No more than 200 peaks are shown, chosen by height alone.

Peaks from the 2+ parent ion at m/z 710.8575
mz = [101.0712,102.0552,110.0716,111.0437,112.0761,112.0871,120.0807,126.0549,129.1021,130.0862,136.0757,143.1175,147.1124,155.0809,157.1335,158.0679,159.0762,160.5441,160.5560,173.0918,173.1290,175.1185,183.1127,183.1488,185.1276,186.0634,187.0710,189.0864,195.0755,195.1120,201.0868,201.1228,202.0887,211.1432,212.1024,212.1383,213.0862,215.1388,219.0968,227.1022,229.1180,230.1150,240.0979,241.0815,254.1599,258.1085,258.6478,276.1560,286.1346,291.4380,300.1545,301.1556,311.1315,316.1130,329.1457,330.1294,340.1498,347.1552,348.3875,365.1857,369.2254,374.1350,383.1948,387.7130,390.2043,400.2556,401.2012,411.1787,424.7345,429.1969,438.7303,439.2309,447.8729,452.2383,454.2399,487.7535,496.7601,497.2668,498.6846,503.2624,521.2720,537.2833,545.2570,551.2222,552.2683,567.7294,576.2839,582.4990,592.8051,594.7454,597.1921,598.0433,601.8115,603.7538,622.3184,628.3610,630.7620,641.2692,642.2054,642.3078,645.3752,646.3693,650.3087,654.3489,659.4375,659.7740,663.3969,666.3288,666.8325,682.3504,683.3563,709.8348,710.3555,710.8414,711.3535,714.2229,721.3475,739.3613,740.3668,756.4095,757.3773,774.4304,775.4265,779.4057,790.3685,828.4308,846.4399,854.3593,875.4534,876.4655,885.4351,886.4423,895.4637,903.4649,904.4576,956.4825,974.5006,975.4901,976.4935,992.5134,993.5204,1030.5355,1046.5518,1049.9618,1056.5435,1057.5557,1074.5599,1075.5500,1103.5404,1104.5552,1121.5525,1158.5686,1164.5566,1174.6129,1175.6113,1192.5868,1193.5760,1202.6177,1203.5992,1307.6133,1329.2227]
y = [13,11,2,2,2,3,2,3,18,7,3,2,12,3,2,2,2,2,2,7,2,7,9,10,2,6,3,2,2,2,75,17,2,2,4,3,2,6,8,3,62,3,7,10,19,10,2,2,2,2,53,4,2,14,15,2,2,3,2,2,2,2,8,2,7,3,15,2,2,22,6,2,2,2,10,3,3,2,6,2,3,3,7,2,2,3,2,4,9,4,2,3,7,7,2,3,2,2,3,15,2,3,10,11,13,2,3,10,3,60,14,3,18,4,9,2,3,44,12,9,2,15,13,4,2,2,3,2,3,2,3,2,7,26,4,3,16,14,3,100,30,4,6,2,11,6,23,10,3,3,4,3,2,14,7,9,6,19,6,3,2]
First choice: LDAEPRPPPTQEA, probability 99%
Calculated mass: 1419.6994 Da
Mass error: +0.7 ppm
Intensity explained: 68%
Bonds covered: 11 of 12
Source protein: Phenylalanine--tRNA ligase alpha subunit (FARSA, Q9Y285)
Taxon: Homo sapiens
Observed mass: 1419.700 Da
Order not fixed by the main ion series: P9-T10
Fragment assignments: 992.5134 y9 | 201.0868 y2-18 | 229.1180 b2 | 682.3504 b6 | 300.1545 b3 | 739.3613 y7 | 993.5204 y9 iso1 | 1074.5599 b10 | 429.1969 b4 | 254.1599 internal-PR | 1202.6177 b11 | 201.1228 a2 | 974.5006 y9-18 | 329.1457 y3-18 | 642.3078 y6 | 401.2012 a4 | 683.3563 b6 iso1 | 975.4901 y9-17 | 316.1130 internal-DAE | 1174.6129 a11 | 101.0712 Q immonium | 740.3668 y7 iso1 | 102.0552 E immonium | 1056.5435 b10-18 | 454.2399 internal-AEPR | 666.3288 b12(2+) | 650.3087 internal-PPPTQE | 258.1085 internal-QE | 592.8051 b11-18(2+) | 1192.5868 y11 | 219.0968 y2 | 1175.6113 a11 iso1 | 390.2043 b7(2+) | 895.4637 y8 | 240.0979 internal-QE-18 | 545.2570 y5 | 601.8115 b11(2+) | 438.7303 b8(2+) | 1057.5557 b10-18 iso1 | 212.1024 internal-TQ-18 | 1121.5525 y10 | 779.4057 b7 | 301.1556 b3 iso1 | 1307.6133 y12 | 976.4935 y9-17 iso1 | 646.3693 internal-PRPPPT | 721.3475 y7-18 | 230.1150 internal-TQ | 187.0710 internal-DA | 227.1022 internal-EP | 112.0871 R-17 immonium | 521.2720 internal-PPPTQ | 496.7601 y9(2+) | 487.7535 y9-18(2+) | 956.4825 b9-17 | 347.1552 y3 | 1103.5404 y10-18 | 666.8325 b12(2+) iso1 | 159.0762 internal-DA-28 | 202.0887 y2-18 iso1 | 330.1294 y3-17 | 439.2309 b8(2+) iso1 | 497.2668 y9(2+) iso1 | 195.1120 internal-PP

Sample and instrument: The origin of the sample is Homo sapiens. Recorded for this sample: material: ejaculated spermatozoa. Fragmented using HCD.